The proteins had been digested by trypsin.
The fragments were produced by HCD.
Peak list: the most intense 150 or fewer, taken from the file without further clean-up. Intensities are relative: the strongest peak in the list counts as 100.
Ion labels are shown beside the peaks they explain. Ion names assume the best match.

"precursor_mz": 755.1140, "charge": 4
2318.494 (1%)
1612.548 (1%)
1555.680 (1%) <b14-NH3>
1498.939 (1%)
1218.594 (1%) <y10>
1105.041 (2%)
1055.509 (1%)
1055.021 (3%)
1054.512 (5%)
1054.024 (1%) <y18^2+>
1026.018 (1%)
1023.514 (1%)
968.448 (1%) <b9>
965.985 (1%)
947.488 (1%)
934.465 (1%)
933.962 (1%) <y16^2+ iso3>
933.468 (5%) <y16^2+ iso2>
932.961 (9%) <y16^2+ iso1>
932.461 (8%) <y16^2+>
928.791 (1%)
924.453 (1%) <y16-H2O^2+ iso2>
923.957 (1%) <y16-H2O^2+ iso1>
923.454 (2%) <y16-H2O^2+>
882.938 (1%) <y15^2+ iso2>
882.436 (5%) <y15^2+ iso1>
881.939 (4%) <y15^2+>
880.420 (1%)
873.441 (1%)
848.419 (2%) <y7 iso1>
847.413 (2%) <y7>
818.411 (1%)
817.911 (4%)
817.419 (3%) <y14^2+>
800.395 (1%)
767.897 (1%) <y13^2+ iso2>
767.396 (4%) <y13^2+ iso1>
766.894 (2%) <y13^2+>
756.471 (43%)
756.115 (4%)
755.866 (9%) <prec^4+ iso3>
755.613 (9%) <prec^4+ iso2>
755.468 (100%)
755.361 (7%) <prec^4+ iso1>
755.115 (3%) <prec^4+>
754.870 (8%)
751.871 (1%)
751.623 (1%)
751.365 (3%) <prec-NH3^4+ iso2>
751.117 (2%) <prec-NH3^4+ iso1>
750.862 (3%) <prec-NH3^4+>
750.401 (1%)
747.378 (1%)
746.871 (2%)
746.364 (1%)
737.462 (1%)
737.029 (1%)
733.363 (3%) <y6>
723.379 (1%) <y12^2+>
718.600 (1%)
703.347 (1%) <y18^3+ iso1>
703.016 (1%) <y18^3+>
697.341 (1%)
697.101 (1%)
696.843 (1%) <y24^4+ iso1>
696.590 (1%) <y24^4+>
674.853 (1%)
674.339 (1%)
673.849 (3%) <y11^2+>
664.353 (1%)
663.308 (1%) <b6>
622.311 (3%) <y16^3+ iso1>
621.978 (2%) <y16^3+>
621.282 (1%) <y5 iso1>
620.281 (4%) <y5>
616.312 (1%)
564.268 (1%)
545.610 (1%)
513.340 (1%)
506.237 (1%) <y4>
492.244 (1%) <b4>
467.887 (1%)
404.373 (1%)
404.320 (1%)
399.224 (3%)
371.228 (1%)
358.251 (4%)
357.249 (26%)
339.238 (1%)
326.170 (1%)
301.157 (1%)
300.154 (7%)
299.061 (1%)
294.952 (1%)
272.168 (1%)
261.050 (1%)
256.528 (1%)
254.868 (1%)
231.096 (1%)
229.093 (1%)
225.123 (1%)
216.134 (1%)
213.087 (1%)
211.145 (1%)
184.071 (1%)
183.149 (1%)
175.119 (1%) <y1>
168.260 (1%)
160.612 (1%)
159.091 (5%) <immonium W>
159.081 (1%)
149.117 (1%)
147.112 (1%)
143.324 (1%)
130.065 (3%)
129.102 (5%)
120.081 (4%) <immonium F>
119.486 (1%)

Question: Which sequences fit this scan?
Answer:
#1 FSKENGFTGWTETSVKENKNINEAMR, 99%